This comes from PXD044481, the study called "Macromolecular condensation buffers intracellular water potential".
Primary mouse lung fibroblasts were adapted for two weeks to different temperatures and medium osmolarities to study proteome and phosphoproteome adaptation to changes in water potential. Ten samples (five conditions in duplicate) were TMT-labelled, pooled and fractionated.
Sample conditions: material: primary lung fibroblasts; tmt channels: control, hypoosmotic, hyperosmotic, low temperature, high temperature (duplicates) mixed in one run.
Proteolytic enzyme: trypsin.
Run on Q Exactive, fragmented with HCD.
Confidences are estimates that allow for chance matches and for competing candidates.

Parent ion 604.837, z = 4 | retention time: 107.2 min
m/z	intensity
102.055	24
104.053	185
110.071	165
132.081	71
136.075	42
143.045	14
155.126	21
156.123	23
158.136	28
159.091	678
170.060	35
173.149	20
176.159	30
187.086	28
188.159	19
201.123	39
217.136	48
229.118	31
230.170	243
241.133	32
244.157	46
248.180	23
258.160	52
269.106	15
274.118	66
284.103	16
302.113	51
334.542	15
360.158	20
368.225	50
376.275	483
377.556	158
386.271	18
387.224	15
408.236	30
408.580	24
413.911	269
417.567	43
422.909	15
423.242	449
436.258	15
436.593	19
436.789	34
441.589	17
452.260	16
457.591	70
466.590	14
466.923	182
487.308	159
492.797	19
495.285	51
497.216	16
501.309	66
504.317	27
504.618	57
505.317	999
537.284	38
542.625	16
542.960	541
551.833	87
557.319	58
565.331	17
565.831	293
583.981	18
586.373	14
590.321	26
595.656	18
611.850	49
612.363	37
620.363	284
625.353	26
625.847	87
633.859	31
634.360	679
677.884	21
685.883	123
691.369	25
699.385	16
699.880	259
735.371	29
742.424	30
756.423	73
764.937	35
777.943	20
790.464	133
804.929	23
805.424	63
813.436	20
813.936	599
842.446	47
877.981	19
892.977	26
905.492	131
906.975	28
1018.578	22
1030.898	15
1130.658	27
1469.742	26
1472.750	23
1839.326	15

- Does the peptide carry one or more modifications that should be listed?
  Yes, the peptide has a TMT 6/10/11-plex tag on the N-terminus, a TMT 6/10/11-plex tag on K2 and a TMT 6/10/11-plex tag on K13.

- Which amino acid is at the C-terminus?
  Lysine [K].

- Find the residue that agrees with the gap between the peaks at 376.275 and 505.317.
  They sit 129.042 apart, and that matches glutamate (E) (residue mass 129.043).

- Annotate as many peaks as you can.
  - y1, 376.275
- y2, 505.317
- y4, 790.464
- y5, 905.492
- y6, 1018.578
- b1, 386.271
- b3^2, 436.789
- b4^2, 501.309
- b4^3, 334.542
- b5, 1130.658
- b5^2, 565.831
- b5^3, 377.556
- b6^2, 634.360
- b6^3, 423.242
- b7^2, 699.880
- b7^3, 466.923
- b8^2, 756.423
- b8^3, 504.618
- b9^2, 813.936
- b9^3, 542.960
- b10^2, 906.975
- y2-18, 487.308
- y2-18^2, 244.157
- y3-18, 586.373
- y4-17^2, 387.224
- b4-17^2, 492.797
- b5-17^2, 557.319
- b6-18^2, 625.353
- b6-17^2, 625.847
- b7-17^2, 691.369
- b9-18^2, 804.929
- b9-17^2, 805.424
- int(ID-28), 201.123
- int(ID), 229.118
- int(HM), 269.106
- int(DW-28), 274.118
- int(DW), 302.113
- int(MID), 360.158
- int(HMID), 497.216
- imm E, 102.055
- imm M, 104.053
- imm H, 110.071
- imm W, 159.091
- cleaved tag, 230.170

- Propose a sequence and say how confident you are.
  [TMT6plex]-RK[TMT6plex]EEEHMIDWVEK[TMT6plex]
Certainty: confident

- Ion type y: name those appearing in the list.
  y1, y2, y4, y5 and y6.